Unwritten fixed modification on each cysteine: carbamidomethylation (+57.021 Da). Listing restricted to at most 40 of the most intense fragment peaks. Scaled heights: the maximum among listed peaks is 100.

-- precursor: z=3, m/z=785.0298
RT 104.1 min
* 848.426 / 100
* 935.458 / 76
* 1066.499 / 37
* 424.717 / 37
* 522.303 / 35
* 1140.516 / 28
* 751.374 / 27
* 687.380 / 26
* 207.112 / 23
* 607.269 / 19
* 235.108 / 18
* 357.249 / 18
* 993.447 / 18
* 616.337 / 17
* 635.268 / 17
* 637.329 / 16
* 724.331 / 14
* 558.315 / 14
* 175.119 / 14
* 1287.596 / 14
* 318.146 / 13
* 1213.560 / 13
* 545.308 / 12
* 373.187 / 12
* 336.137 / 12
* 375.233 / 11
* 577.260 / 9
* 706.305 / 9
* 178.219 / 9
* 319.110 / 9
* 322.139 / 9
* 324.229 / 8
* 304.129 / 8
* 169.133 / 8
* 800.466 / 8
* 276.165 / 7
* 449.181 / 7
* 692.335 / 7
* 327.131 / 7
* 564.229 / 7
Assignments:
  175.119 y1+ +R
  276.165 y2+ +T
  375.233 y3+ +V
  522.303 y4+ +F
  637.329 y5+ +D
  751.374 y6+ +N
  848.426 y7+ +P
  424.717 y7++
  935.458 y8+ +S
  1066.499 y9+ +M
  1213.560 y10+ +F
  235.108 b2+ +YA
  322.139 b3+ +S
  993.447 b9+
  1140.516 b10+ +F
  1287.596 b11+ +F
  304.129 b3-H2O+
  207.112 a2+
  327.131 int. PND
Putative peptide: YASIEKN(deam)GEFFMSPNDFVTR, probability 0.90
Mods: deamidation on N7 | Chemical formula: C106H153N25O34S | Cleavages seen: 13 of 19 | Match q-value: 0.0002 | Taxon: Homo sapiens | Residues the ladder does not order: Y1-A2, I4-E9

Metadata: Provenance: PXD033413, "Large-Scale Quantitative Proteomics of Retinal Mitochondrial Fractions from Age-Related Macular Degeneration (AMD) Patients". The origin of the sample is Homo sapiens. Recorded for this sample: material: retinal pigment epithelium, organelle-enriched fraction; clinical group: early AMD (Minnesota Grading System stage 2). The digest was prepared with trypsin. Instrument | Orbitrap Fusion Lumos.